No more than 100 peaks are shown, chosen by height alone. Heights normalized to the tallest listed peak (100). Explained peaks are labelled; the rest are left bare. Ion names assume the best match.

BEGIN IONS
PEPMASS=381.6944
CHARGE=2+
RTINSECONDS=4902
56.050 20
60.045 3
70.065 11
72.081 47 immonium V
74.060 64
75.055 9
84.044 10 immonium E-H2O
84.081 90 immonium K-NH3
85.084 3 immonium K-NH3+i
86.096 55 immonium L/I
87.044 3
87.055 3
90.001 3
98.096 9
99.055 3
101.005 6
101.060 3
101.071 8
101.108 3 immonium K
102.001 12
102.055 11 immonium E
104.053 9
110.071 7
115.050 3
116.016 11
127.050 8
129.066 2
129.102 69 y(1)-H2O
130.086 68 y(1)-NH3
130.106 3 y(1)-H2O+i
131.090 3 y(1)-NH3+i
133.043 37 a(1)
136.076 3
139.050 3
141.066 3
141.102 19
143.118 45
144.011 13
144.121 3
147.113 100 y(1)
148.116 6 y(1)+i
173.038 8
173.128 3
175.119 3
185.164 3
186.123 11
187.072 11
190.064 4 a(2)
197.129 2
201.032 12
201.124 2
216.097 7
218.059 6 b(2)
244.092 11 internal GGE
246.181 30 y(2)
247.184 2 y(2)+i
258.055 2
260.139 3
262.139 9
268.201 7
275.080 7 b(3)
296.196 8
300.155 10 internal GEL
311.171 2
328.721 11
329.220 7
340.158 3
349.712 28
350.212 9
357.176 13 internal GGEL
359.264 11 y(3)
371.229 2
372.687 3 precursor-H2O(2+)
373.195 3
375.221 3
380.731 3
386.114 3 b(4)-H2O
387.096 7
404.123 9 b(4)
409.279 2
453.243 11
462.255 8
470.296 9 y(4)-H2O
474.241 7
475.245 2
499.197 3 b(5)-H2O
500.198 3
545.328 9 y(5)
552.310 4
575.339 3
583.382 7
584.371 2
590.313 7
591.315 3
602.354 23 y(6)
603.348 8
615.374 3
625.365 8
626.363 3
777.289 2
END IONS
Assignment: C[Carbamidomethyl]GGELVK
Confidence: confident, 99%
Modifications: carbamidomethylation on C1; Molecular formula: C31H55N9O11S; Error: +0.1 ppm; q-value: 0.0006; Neutral mass: 761.374 Da

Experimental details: Sample details: organism: Helicobacter pylori. Cleaved with trypsin.